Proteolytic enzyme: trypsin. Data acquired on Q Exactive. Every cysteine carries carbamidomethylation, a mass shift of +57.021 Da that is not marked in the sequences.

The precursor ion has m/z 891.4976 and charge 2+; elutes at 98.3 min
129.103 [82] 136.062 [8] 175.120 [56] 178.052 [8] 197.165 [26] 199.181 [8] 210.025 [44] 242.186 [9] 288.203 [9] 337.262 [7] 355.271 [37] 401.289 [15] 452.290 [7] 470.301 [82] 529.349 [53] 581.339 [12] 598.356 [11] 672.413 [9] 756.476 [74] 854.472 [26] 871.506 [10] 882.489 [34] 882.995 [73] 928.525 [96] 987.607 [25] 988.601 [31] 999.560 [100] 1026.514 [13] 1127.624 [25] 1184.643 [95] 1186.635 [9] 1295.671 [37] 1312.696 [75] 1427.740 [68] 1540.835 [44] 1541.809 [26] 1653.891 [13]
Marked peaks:
| m/z | ion |
|---|---|
| 175.120 | y1 +R |
| 288.203 | y2 +I |
| 401.289 | y3 +L |
| 529.349 | y5 +GA |
| 756.476 | y7 +NI |
| 871.506 | y8 +D |
| 928.525 | y9 +G |
| 999.560 | y10 +A |
| 1127.624 | y11 +Q |
| 1184.643 | y12 +G |
| 1312.696 | y13 +Q |
| 1427.740 | y14 +D |
| 1540.835 | y15 +L |
| 1653.891 | y16 +L |
| 242.186 | b2 +KL |
| 355.271 | b3 +L |
| 470.301 | b4 +D |
| 598.356 | b5 +Q |
| 854.472 | b8 +GQA |
| 1026.514 | b10 +GD |
| 1295.671 | y13-NH3 |
| 337.262 | b3-H2O |
| 452.290 | b4-H2O |
| 581.339 | b5-NH3 |
| 882.489 | precursor-H2O 2+ |
| 882.995 | precursor-NH3 2+ |
Rank 1: KLLDQGQAGDNIGALIR
Confidence: likely, 75%
Runners-up: KLLDQGQAGDNIGALLR (long shot, 20%)
Mass alone cannot separate the I and L versions.
Precursor neutral mass: 1780.981 Da